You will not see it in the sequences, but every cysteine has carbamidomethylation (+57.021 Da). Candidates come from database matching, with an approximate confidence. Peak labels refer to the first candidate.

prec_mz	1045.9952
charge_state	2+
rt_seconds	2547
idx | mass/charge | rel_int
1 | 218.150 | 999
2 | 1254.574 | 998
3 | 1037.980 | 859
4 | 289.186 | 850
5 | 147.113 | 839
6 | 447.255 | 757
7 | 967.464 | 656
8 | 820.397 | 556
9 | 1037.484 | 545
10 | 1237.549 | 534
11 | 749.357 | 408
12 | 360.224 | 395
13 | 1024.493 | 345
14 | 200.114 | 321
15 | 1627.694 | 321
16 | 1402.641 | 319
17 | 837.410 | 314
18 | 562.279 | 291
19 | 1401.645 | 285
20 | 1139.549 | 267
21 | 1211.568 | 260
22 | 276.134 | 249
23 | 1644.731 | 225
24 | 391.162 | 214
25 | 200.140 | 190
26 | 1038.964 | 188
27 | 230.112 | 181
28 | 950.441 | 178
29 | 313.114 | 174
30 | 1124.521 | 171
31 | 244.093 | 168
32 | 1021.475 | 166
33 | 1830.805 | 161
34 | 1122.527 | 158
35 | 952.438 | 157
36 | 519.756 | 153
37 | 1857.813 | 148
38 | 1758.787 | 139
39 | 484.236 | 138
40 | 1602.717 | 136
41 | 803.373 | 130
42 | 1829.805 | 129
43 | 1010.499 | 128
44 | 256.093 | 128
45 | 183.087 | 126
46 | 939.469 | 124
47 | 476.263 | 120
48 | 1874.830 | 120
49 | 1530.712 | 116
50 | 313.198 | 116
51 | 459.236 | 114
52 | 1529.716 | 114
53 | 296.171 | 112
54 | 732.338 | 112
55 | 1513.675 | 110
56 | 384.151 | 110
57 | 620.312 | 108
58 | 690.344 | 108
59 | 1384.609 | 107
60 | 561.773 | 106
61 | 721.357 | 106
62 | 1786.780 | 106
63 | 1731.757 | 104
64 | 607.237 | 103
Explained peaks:
147.113 y1 +K
218.150 y2 +A
289.186 y3 +A
360.224 y4 +A
447.255 y5 +S
562.279 y6 +D
690.344 y7 +Q
837.410 y8 +F
952.438 y9 +D
1124.521 y11 +AT
200.114 b1 +[+43.0058]-R
313.198 b2 +L
476.263 b3 +Y
620.312 b5 +GS
749.357 b6 +E
820.397 b7 +A
967.464 b8 +F
519.756 b9++ +A
1139.549 b10 +T
1254.574 b11 +D
1401.645 b12 +F
1529.716 b13 +Q
1644.731 b14 +D
1731.757 b15 +S
200.140 y2-H2O
1874.830 y18-NH3
296.171 b2-NH3
459.236 b3-NH3
732.338 b6-NH3
803.373 b7-NH3
950.441 b8-NH3
1021.475 b9-NH3
1122.527 b10-NH3
1237.549 b11-NH3
1384.609 b12-NH3
1627.694 b14-NH3
939.469 a8
1037.484 precursor-NH3++
230.112 internal SAA
244.093 internal QD
276.134 internal FQ
391.162 internal DFQ
1037.980 precursor-NH3++ iso1
1402.641 b12 iso1
1530.712 b13 iso1
Match: [+43.0058]-RLYGSEAFATDFQDSAAAK, 99%
Chemical formula: C91H135N25O32
Calculated monoisotopic mass: 2089.9705 Da
Protein match: Alpha-1-antichymotrypsin (SERPINA3, P01011)
Organism: Homo sapiens
Order not shown by the fragments: G4-S5

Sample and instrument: Sample source (organism): Homo sapiens. The sample: material: lung tissue; clinical group: lung squamous cell carcinoma tumor; method: label-free LC-MS/MS, Q Exactive, basic reversed-phase fractionation; fraction: bRPLC fraction 03. Protease used: trypsin. Fragmentation = HCD.